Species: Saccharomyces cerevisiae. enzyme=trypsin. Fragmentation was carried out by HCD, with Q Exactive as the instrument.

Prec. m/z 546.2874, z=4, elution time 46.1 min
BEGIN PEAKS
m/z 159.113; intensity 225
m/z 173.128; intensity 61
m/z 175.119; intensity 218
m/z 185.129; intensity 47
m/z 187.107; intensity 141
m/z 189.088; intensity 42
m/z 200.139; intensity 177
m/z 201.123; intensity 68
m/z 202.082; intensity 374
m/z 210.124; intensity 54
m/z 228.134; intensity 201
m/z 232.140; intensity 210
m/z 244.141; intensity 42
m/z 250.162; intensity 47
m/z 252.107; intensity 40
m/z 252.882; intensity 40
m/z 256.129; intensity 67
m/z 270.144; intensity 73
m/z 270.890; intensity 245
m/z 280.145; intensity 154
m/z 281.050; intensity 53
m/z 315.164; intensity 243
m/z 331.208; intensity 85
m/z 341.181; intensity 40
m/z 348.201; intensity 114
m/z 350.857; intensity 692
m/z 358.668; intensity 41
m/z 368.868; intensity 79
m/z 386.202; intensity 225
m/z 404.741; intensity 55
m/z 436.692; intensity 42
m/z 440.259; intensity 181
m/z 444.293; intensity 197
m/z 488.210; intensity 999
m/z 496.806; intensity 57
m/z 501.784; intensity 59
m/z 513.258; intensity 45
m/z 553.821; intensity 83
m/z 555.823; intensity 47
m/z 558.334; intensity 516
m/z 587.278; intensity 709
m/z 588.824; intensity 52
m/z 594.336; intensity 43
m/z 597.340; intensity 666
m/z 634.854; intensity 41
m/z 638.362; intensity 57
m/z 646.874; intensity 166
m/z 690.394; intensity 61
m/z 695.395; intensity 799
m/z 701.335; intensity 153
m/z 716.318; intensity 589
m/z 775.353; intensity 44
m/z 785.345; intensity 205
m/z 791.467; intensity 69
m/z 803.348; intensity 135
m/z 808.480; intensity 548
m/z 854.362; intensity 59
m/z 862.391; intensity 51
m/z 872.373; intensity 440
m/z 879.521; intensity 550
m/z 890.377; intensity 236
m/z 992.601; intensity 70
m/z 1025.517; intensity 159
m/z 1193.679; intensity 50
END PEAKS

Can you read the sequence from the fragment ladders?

The precursor sits at m/z 546.2874 with charge 4+, so the neutral mass is 2181.120 Da.

y ions: C-terminus first, starting mass water plus a proton (19.018):
y1 175.119: +156.101 = R
y2 232.140: +57.021 = G
y3 331.208: +99.068 = V
y4 444.293: +113.085 = L/I
y5 558.334: +114.041 = N
y6 695.395: +137.061 = H
y7 808.480: +113.085 = L/I
y8 879.521: +71.041 = A
y9 992.601: +113.080 = L/I
y11 1193.679: +201.078 = tentatively N + S, order unknown
From the last y ion to the whole peptide (MH+): 988.45 = a stretch of undetermined residues

b ions read from the N-terminal end; the starting point is a proton (1.007):
b2 244.141: +243.134 = tentatively D + K, or R + S, order unknown
b4 488.210: +244.069 = tentatively D + E, or M(+15.99) + P, order unknown
b5 587.278: +99.068 = V
b6 716.318: +129.040 = E
b7 803.348: +87.030 = S
b8 890.377: +87.029 = S

Joining the ladders at b 890.377 and y 1193.679: 99.08 = V

These singly charged ions give only part of the sequence: [243.134 Da][244.069 Da]VESSV[201.078 Da]LALHNLVGR. Each L may be isoleucine.

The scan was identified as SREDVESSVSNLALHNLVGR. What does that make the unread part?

Gap 243.134 -> SR (243.133)
Gap 244.069 -> ED (244.070)
Gap 201.078 -> SN (201.075)
The whole peptide comes to 2181.114 Da, against 2181.120 measured.

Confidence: 99%
Peak assignments: 159.113 is internal SV-CO, 175.119 is y1, 185.129 is internal LA, 187.107 is internal SV, 200.139 is internal NL-CO, 202.082 is internal SN, 228.134 is internal NL, 232.140 is y2, 244.141 is b2, 252.107 is internal HN, 315.164 is internal SNL, 331.208 is y3, 348.201 is y6 2+, 358.668 is b6 2+, 386.202 is internal SNLA, 404.741 is y7 2+, 436.692 is b8-H2O 2+, 440.259 is y8 2+, 444.293 is y4, 488.210 is b4, 496.806 is y9 2+, 553.821 is y10 2+, 558.334 is y5, 587.278 is b5, 588.824 is y11-NH3 2+, 597.340 is y11 2+, 638.362 is y12-NH3 2+, 646.874 is y12 2+, 690.394 is y13 2+, 695.395 is y6, 716.318 is b6, 775.353 is a7, 785.345 is b7-H2O, 791.467 is y7-NH3, 803.348 is b7, 808.480 is y7, 862.391 is a8, 872.373 is b8-H2O, 879.521 is y8, 890.377 is b8, 992.601 is y9, 1193.679 is y11